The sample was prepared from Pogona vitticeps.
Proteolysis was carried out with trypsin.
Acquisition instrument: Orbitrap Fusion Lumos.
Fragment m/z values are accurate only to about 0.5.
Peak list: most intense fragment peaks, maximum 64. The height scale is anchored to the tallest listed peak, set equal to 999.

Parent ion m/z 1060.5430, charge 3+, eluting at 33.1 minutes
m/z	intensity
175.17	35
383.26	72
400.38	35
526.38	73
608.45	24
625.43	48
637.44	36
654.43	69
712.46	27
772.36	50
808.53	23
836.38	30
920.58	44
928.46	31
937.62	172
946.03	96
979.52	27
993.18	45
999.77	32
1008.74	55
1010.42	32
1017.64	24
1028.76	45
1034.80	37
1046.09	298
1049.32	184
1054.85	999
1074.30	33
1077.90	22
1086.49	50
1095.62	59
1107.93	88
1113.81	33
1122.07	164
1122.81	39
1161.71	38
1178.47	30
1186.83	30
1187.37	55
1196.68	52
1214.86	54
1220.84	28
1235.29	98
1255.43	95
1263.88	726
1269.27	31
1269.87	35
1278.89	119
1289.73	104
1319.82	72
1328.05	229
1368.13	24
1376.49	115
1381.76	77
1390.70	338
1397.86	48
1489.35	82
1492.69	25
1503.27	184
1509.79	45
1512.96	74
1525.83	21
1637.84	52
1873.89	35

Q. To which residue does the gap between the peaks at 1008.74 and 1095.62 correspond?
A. Delta = 86.88; match: serine (S) (residue mass 87.03).

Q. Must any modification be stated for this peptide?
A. Nope.

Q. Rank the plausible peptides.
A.
1. LAGQRQPGPGAQQPRQQGQTSAPQSPQPQR: 0.99

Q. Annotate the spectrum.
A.
mz,ion
175.17,y1+
400.38,y3+
625.43,y5+
712.46,y6+
937.62,y8+
1008.74,y9+
1095.62,y10+
1196.68,y11+
1381.76,y13+
1509.79,y14+
1637.84,y15+
946.03,y17++
1074.30,y19++
1186.83,y22++
1263.88,y24++
1328.05,y25++
526.38,b5+
654.43,b6+
808.53,b8+
1161.71,b12+
1289.73,b13+
928.46,b18++
1122.07,b22++
1390.70,b27++
1503.27,b29++
383.26,y3-NH3+
608.45,y5-NH3+
1492.69,y14-NH3+
1255.43,y24-NH3++
1489.35,y28-H2O++
637.44,b6-NH3+
1269.27,b25-H2O++
1054.85,parent-H2O+++

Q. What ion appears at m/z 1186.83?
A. That peak, m/z 1186.83, is y22++: the last 22 residues (PGAQQPRQQGQTSAPQSPQPQR), charge 2+.

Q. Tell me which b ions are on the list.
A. b5, b6, b8, b12, b13, b18, b22, b27 and b29.

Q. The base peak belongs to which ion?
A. m/z 1054.85 is assigned as parent-H2O+++, that is, the whole peptide after loss of water.

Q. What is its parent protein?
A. Synapsin-1 (SYN1, A0A6J0TY68), residues 518 to 547.